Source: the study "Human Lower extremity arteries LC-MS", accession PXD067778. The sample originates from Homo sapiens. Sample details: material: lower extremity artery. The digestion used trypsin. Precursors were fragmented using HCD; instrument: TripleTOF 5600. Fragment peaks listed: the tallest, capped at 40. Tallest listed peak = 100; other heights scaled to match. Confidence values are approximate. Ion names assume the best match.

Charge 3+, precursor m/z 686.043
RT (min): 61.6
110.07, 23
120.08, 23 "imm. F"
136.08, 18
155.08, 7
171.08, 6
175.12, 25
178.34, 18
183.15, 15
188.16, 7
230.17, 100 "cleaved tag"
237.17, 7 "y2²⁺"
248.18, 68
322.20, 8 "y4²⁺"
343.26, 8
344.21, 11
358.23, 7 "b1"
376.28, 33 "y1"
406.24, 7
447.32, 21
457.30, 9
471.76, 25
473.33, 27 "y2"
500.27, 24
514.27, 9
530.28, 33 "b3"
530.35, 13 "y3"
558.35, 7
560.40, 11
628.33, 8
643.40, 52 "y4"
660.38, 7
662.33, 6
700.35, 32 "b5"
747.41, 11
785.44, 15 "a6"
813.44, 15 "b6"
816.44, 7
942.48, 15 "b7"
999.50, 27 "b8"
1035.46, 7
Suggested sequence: (+229.16)-QGDP(+15.99)GIEGPIGFP(+15.99)GPK(+229.16) (0.75) or something else (0.25)